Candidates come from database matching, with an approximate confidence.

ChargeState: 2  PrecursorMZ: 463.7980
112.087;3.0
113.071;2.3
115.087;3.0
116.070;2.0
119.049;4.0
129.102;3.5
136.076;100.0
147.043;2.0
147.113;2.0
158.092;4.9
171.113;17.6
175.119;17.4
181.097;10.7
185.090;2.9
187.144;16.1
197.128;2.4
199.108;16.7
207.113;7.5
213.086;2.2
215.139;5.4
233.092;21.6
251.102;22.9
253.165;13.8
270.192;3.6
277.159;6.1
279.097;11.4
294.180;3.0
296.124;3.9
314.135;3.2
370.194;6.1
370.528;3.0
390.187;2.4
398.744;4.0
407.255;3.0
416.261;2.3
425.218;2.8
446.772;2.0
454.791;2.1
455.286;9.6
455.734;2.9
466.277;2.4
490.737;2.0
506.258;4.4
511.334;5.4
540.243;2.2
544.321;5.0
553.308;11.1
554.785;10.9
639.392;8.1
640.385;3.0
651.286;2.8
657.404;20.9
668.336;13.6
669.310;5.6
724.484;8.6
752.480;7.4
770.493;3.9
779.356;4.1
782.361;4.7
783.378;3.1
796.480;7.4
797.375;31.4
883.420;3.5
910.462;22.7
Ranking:
#1 LRLQQLR	highly likely
Modifications: none
Calculated mass: 925.5821 Da
Precursor mass error: -0.7 ppm
Share of listed intensity explained: 23%
Bond coverage: 6 of 6
Order not fixed by the main ion series: none
Identified fragments: 175.119 -> y1 +R | 416.261 -> y3 +QL | 544.321 -> y4 +Q | 657.404 -> y5 +L | 407.255 -> y6++ +R | 270.192 -> b2 +LR | 511.334 -> b4 +LQ | 639.392 -> b5 +Q | 752.480 -> b6 +L | 158.092 -> y1-NH3 | 796.480 -> y6-NH3 | 398.744 -> y6-NH3++ | 253.165 -> b2-NH3 | 724.484 -> a6 | 454.791 -> precursor-H2O++ | 455.286 -> precursor-NH3++ | 112.087 -> Imm-R-NH3

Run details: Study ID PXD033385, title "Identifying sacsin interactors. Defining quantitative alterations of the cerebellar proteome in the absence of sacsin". The study covers Homo sapiens and Mus musculus. Sample details: strain: C57BL/6; material: cerebellum; genotype: Sacs knockout; extract: whole tissue lysate (8 M urea); method: Orbitrap Exploris 480. Proteolysis was carried out with trypsin. Fragmentation was carried out by HCD.